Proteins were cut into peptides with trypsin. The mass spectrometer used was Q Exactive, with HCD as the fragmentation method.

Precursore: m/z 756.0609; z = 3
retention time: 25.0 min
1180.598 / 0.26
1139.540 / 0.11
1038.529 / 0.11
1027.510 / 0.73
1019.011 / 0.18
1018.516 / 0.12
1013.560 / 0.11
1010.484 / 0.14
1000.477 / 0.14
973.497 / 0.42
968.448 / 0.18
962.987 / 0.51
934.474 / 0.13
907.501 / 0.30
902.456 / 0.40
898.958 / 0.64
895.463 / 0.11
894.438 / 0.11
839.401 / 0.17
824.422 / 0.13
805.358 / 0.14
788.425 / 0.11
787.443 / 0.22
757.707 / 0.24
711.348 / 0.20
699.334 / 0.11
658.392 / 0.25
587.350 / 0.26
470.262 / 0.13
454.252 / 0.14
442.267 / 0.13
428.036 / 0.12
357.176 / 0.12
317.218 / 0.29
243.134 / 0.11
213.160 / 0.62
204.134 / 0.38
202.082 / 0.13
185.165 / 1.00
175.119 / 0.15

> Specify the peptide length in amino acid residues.
The peptide is 23 residues long.

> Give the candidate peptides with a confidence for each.
VLEGAPAREGAEIADEAGNVIGK
Reliability: 99%

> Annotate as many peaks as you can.
y2 (204.134) | y3 (317.218) | y6 (587.350) | y7 (658.392) | y9 (902.456) | y10 (973.497) | y18++ (898.958) | y19++ (934.474) | y20++ (962.987) | y21++ (1027.510) | b2 (213.160) | b5 (470.262) | b12 (1180.598) | y21-H2O++ (1018.516) | a2 (185.165) | a5 (442.267) | internal LE (243.134) | y21-H2O++ isotope (1019.011)

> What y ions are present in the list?
y2, y3, y6, y7, y9, y10, y18, y19, y20 and y21.

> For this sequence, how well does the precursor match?
Error in ppm: +0.3 (calculated m/z 756.0606).

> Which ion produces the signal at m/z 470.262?
m/z 470.262: b5, the first 5 residues (VLEGA), charge 1+.